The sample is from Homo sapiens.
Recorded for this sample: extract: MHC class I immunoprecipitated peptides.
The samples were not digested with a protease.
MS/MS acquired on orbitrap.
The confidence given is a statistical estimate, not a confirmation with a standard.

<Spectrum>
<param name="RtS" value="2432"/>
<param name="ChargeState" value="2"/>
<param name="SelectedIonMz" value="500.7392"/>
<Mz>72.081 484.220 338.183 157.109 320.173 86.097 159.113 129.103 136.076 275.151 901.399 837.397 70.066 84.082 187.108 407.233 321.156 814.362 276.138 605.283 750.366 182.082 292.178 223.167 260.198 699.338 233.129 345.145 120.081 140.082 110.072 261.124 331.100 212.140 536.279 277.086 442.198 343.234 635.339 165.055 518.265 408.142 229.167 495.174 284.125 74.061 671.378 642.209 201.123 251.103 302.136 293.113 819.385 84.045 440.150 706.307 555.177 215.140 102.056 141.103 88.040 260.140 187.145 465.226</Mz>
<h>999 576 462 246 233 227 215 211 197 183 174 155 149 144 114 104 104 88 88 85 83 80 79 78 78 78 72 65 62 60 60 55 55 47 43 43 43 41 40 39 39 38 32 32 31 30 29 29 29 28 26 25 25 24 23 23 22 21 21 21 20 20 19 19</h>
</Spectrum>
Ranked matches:
#1 VSDYEM[Oxidation]KL, firm, 99%
Formula: C43H69N9O16S; Theoretical neutral mass: 999.4583 Da; Precursor mass error: +5.5 ppm; Share of listed intensity explained: 47%; Backbone bonds with an ion: 6 of 7; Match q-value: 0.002; Organism: Homo sapiens; Observed mass: 999.464 Da; Order not shown by the fragments: K7-L8
Marked peaks: 260.198 is y2; 407.233 is y3; 536.279 is y4; 699.338 is y5; 814.362 is y6; 901.399 is y7; 187.108 is b2; 302.136 is b3; 343.234 is y3-CH4SO; 518.265 is y4-H2O; 635.339 is y5-CH4SO; 750.366 is y6-CH4SO; 837.397 is y7-CH4SO; 442.198 is y7-H2O++; 284.125 is b3-H2O; 159.113 is a2; 408.142 is int(DYE); 440.150 is int(YEM[Oxidation]); 495.174 is int(SDYE); 555.177 is int(DYEM[Oxidation]); 72.081 is immonium V; 84.045 is immonium E-H2O; 84.082 is immonium K-NH3; 86.097 is immonium L/I; 88.040 is immonium D; 102.056 is immonium E; 136.076 is immonium Y